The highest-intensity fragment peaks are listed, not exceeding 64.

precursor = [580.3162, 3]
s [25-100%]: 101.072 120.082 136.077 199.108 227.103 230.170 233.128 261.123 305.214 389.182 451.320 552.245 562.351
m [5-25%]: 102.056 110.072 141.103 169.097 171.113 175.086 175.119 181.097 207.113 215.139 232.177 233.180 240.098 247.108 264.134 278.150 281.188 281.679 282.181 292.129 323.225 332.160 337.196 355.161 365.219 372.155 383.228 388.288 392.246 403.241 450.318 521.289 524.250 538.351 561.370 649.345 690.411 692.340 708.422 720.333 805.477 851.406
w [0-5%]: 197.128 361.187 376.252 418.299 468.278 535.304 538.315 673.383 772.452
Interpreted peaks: 451.32 (y1), 708.42 (y3), 805.48 (y4), 403.24 (y4++), 261.12 (b2), 389.18 (b3), 552.25 (b4), 720.33 (b6), 561.37 (y2-H2O), 562.35 (y2-NH3), 281.68 (y2-NH3++), 690.41 (y3-H2O), 372.16 (b3-NH3), 233.13 (a2), 361.19 (a3), 524.25 (a4), 692.34 (a6), 141.10 (internal PA-CO), 169.10 (internal PA), 171.11 (internal TP-CO), 181.10 (internal TP-H2O), 197.13 (internal LT-H2O), 199.11 (internal TP), 215.14 (internal LT), 227.10 (internal PE), 264.13 (internal YQ-CO), 282.18 (internal PAL), 292.13 (internal YQ), 332.16 (internal YPA), 355.16 (internal PEQ), 383.23 (internal PALT), 101.07 (Imm-Q), 102.06 (Imm-E), 136.08 (Imm-Y), 305.21 (intact tag)
Sequences that fit: {"PYQYPALTPEQK[TMTpro]": 0.99}
Intensity explained: 72%
Bonds covered: 7 of 11
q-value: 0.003
Measured neutral mass: 1737.927 Da
Stretches of unproven order: P1-Y2, P5-A6, L7-T8, E10-Q11

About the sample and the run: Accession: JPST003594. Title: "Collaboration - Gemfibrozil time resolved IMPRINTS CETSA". The biological material was derived from Homo sapiens. Conditions of this sample: strain: PC3; fraction: 8. Peptides were produced with trypsin as the protease. Instrument: Q Exactive, HCD.